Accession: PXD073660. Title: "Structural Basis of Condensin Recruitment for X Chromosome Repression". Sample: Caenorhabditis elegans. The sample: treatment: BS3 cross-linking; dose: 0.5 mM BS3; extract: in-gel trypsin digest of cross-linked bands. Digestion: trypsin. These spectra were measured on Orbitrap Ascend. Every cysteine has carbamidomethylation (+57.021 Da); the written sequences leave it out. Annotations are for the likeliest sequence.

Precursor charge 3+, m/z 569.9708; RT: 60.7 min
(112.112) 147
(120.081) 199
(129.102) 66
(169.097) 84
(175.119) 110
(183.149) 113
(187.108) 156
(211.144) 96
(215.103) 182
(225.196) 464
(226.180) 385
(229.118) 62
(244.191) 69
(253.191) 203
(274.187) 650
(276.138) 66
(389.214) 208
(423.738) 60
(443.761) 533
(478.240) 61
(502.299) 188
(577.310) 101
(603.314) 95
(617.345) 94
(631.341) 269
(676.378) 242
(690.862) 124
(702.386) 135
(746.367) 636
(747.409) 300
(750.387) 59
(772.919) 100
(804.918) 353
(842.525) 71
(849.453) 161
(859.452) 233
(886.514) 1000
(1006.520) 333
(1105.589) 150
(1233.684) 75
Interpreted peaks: 175.119 -> y1; 274.187 -> y2; 389.214 -> y3; 502.299 -> y4; 631.341 -> y5; 746.367 -> y6; 859.452 -> y7; 1006.520 -> y8; 1105.589 -> y9; 1233.684 -> y10; 617.345 -> y10^2; 690.862 -> y11^2; 747.409 -> y12^2; 804.918 -> y13^2; 215.103 -> b2; 603.314 -> b5; 702.386 -> b6; 849.453 -> b7; 772.919 -> y13-CH4SO^2; 187.108 -> a2; 229.118 -> internal DL; 276.138 -> internal M(+15.99)K; 120.081 -> immonium F
Top hit: VDLM(+15.99)KVFLDEIDVR
Conf.: firm, 99%
Chemical formula: C76H126N18O24S | Calculated mass: 1706.8913 Da | Intensity explained: 57% | Protein match: Condensin complex subunit capg-1 (capg-1, G5EFJ4) | Organism: Caenorhabditis elegans | Observed mass: 1706.891 Da